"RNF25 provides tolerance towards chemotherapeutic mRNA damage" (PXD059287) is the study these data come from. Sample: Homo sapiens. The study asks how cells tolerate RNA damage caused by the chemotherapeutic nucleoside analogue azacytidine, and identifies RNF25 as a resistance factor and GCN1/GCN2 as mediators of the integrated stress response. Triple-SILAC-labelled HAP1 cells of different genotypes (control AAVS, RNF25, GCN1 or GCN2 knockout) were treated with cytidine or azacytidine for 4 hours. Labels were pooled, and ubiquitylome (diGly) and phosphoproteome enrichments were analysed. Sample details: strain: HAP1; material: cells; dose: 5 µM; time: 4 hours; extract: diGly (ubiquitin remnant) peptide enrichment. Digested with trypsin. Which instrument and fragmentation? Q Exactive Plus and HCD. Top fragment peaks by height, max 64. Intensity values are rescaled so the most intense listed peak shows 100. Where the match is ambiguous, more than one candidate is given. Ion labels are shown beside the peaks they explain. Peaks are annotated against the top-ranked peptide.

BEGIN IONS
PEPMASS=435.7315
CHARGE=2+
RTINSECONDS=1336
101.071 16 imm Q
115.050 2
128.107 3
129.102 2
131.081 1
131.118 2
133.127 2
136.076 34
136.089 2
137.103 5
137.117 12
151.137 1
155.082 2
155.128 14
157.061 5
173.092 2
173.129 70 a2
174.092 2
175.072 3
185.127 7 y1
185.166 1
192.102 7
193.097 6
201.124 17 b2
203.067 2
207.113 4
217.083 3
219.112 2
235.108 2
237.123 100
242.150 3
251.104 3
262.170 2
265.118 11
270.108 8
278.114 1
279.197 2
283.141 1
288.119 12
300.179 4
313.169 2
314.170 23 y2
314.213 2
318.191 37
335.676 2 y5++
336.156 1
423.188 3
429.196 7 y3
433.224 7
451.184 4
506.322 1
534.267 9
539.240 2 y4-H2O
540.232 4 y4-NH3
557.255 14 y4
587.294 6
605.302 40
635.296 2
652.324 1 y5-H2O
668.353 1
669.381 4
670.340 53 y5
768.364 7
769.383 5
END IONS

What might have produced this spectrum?
TVLQDER[Label:13C(6)15N(4)]
P(correct): 99%

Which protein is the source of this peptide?
Nucleoporin NUP188 (NUP188, Q5SRE5), residues 110 to 116 (not unique: other genes encoding it, 1).

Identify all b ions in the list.
b2.